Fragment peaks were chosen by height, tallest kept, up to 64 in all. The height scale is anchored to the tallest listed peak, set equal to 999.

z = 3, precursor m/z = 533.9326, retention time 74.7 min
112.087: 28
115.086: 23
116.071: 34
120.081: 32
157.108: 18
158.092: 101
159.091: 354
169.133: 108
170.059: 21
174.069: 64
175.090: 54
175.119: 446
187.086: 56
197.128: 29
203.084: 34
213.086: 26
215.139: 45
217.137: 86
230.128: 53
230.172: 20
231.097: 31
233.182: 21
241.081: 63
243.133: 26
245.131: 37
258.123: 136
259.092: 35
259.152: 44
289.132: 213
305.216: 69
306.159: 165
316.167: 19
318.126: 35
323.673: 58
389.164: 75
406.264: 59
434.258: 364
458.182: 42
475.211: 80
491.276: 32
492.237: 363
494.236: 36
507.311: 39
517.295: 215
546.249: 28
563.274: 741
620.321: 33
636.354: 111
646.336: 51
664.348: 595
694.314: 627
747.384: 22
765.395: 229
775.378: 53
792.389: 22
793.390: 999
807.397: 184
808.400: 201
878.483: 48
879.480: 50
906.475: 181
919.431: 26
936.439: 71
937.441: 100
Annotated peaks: imm(R-NH3) 112.087; y1-H2O 157.108; y1-NH3 158.092; imm(W) 159.091; int. MA-CO 175.090; y1 175.119; int. MA 203.084; int. TE-H2O 213.086; int. EL-CO 215.139; int. LM-CO 217.137; int. AW-CO 230.128; int. TE 231.097; int. EE-H2O 241.081; int. EL 243.133; int. LM 245.131; int. AW 258.123; int. EE 259.092; y2-NH3 289.132; whole tag 305.216; y2 306.159; int. LMA 316.167; int. WM 318.126; int. MAW 389.164; a1 406.264; b1 434.258; y3-NH3 475.211; y3 492.237; a2 507.311; b2-H2O 517.295; y4-NH3 546.249; y4 563.274; a3 636.354; b3-H2O 646.336; b3 664.348; y5 694.314; a4 765.395; b4-H2O 775.378; b4 793.390; y6 807.397; a5 878.483; a5 13C 879.480; b5 906.475; y7 936.439
Ranked matches: {"(tmtpro)-ETEELMAWMR": 0.99}
Elemental formula: C63[13C]7H111N15[15N]2O21S2 | Calculated mass: 1598.7757 Da | Mass error: +0.1 ppm | Share of listed intensity explained: 88% | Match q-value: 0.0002 | Source protein: Heat shock protein 75 kDa, mitochondrial (TRAP1, Q12931) | Protein's organism: Homo sapiens | Precursor neutral mass: 1598.776 Da

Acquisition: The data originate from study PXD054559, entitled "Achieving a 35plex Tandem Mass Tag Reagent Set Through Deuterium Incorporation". Derived from Homo sapiens. The sample: material: cells. Proteolysis: trypsin. The fragments were produced by HCD.